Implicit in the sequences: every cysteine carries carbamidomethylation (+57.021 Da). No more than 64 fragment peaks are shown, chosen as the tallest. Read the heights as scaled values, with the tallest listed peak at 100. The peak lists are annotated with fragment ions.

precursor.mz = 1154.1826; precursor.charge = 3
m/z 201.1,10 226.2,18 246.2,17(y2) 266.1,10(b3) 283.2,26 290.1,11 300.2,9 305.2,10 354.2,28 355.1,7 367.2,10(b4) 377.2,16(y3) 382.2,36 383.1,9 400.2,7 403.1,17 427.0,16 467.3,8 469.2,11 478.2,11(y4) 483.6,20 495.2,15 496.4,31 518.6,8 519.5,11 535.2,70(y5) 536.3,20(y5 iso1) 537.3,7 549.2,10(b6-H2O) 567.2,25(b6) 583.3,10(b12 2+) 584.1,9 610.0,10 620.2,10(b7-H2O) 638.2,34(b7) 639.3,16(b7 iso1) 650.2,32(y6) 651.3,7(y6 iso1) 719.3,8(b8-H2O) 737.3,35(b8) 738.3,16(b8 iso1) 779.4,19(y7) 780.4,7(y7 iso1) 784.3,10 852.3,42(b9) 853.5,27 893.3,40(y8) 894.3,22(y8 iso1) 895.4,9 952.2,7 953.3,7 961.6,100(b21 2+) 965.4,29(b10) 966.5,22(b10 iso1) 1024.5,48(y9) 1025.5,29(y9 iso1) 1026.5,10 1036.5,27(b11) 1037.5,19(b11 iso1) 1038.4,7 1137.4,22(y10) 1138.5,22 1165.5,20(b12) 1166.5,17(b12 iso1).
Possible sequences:
1) AGHTEAAVDLAEACGSPGAGVICEIMNEDGTMAR, 0.99
Modifications: only the fixed ones
Elemental formula: C139H226N42O53S4
Precursor error: +2.8 ppm
Source protein: Riboflavin biosynthesis protein RibBA (ribBA, P17620)
Species: Bacillus subtilis
Order not shown by the fragments: A1-H3, E5-A6, A13-V21, I22-E24, A33-R34

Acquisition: The sample material stems from Bacillus subtilis subsp. subtilis NCIB 3610 = ATCC 6051 = DSM 10. Sample conditions: strain: NCIB 3610; material: pellicle biofilm cells; time: 28 h. Cleaved with trypsin. Fragmentation | HCD. Low-resolution MS/MS; allow 0.5 m/z on fragment masses.